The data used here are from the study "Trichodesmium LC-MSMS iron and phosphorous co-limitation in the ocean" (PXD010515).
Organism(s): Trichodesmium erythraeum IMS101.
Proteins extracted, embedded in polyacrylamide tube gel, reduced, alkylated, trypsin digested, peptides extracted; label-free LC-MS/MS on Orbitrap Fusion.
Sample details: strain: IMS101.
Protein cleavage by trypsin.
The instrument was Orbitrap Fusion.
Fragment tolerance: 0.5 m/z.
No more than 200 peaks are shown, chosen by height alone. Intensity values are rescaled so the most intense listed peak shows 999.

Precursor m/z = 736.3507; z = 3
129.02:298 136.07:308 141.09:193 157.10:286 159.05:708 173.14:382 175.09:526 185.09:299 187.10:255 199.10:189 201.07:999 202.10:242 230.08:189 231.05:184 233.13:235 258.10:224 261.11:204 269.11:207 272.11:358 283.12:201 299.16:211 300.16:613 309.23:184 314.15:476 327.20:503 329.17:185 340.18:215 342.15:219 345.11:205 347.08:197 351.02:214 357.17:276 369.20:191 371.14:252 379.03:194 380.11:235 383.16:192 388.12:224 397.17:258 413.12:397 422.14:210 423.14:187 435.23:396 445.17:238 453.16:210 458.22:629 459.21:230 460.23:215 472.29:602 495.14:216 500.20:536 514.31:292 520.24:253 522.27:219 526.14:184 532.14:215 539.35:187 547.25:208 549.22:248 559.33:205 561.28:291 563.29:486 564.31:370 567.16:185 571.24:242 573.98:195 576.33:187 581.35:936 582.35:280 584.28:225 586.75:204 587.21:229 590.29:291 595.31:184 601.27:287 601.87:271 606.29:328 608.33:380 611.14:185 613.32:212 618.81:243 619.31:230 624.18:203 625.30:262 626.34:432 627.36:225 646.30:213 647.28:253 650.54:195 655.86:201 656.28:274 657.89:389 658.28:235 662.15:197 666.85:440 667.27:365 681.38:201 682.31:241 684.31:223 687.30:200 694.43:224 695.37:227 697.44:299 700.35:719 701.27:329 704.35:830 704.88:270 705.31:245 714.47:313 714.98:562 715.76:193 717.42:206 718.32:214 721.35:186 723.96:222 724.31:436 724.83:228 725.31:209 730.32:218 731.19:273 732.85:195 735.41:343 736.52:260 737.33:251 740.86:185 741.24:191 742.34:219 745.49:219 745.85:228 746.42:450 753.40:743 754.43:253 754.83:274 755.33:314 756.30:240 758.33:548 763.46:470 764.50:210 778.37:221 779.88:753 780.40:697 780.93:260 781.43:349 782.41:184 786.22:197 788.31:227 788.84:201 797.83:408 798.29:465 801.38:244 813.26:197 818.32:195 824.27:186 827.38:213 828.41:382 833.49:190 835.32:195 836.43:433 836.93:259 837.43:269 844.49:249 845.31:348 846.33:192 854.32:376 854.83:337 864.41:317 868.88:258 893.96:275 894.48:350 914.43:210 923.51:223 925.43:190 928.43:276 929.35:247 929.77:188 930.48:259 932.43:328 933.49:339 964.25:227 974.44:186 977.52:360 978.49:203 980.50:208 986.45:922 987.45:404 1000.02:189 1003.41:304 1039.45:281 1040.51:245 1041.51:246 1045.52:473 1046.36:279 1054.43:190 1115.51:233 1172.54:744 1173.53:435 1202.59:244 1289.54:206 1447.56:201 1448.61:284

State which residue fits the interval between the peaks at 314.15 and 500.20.
The step is 186.05; tryptophan (W) has residue mass 186.08 and matches it.

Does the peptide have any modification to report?
Yes, report carbamidomethylation on C8.

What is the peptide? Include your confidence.
AELWLFDC(cam)GEGTQHQFLR
Estimated confidence: secure

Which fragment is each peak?
201.07 b2, 986.45 y8, 1172.54 y10, 700.35 y5, 159.05 Imm-W, 500.20 b4, 175.09 y1, 563.29 y4, 314.15 b3, 798.29 y13²⁺, 666.85 y11²⁺, 724.31 y12²⁺, 1173.53 y10+i, 987.45 y8+i, 435.23 y3, 173.14 a2, 828.41 y6, 854.32 y14²⁺, 701.27 y5+i, 157.10 y1-H2O, 682.31 y5-H2O, 1115.51 y9, 742.34 b6-H2O, 613.32 b5, 586.75 y10²⁺, 1447.56 y12, 595.31 b5-H2O

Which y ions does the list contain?
y1, y3, y4, y5, y6, y8, y9, y10, y11, y12, y13 and y14.

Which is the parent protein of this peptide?
Ribonuclease Z (rnz, Q118J2), residues 30 to 47.

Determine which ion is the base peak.
Assignment for m/z 201.07: b2, i.e. the first 2 residues (AE), charge 1+.

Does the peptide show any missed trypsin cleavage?
There are none.